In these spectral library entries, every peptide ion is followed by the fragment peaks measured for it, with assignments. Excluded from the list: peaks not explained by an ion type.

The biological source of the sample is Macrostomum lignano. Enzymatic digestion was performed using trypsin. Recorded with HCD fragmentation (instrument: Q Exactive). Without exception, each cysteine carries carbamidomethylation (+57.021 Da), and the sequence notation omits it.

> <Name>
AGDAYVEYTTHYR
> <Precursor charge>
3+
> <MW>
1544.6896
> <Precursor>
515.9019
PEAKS
101.071 21 a2
102.055 11 imm(E)
110.072 8 imm(H)
129.066 31 b2
136.076 100 imm(Y)
159.076 12 int(DA-28)
173.056 5 int(GD)
175.119 28 y1
187.071 7 int(DA)
201.123 18 int(VE-28)
207.113 15 int(AY-28)
229.118 11 int(VE)
235.108 13 int(AY)
235.144 28 int(YV-28)
244.093 48 b3
263.139 10 int(YV)
265.118 6 int(YT)
338.182 10 y2
350.134 8 int(DAY)
420.703 5 y6^2
475.241 8 y3
476.218 9 y7-18^2
485.224 5 y7^2
534.759 5 y8^2
576.289 14 y4
677.336 25 y5
840.399 32 y6
951.430 5 y7-18
969.441 44 y7
1068.510 16 y8
Probability: 99%

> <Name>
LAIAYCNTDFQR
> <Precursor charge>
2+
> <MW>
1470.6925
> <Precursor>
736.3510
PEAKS
101.071 34 imm(Q)
112.087 10 imm(R-17)
120.081 39 imm(F)
133.043 15 imm(C(cam))
136.076 86 imm(Y)
157.133 57 a2
158.092 10 y1-17
175.119 48 y1
185.128 100 b2
207.113 17 int(AY-28)
216.097 10 int(NT)
235.108 13 int(AY)
256.165 17 int(AIA)
286.153 8 y2-17
298.212 44 b3
303.176 8 y2
348.191 15 int(IAY)
369.249 11 b4
419.228 9 int(AIAY)
450.245 39 y3
565.270 8 y4
666.319 13 y5
780.364 34 y6
940.393 61 y7
1103.456 71 y8
1174.493 82 y9
1287.581 14 y10
Probability: 99%

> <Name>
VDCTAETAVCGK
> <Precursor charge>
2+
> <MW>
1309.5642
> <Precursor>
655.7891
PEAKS
129.103 100 y1-18
130.087 18 y1-17
133.043 46 imm(C(cam))
147.113 28 y1
187.108 24 a2
204.135 21 y2
215.103 26 b2
364.165 78 y3
375.134 18 b3
463.233 27 y4
534.277 17 y5
635.320 34 y6
647.276 22 p-17^2
764.363 32 y7
835.398 47 y8
936.449 30 y9
Probability: 99%

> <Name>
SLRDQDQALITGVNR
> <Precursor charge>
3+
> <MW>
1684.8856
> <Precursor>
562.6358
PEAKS
101.071 17 imm(Q)
157.134 6 int(AL-28)
158.092 6 y1-17
159.076 8 int(TG)
173.128 17 a2
175.119 27 y1
185.128 5 int(AL)
187.144 9 int(IT-28)
199.180 14 int(LI-28)
201.123 8 b2
215.139 10 int(IT)
227.175 6 int(LI)
244.093 7 int(DQ)
272.135 16 y2-17
289.162 7 y2
358.172 9 b6^2
388.229 6 y3
422.201 8 b7^2
445.251 48 y4
448.714 6 b8-18^2
449.206 6 b8-17^2
457.719 14 b8^2
472.252 5 b4
529.271 7 y5-17
546.299 100 y5
600.309 7 b5
659.383 70 y6
715.336 28 b6
772.467 24 y7
843.394 18 b7
843.504 9 y8
886.437 20 a8
914.432 52 b8
999.521 16 a9
1027.516 25 b9
Probability: 99%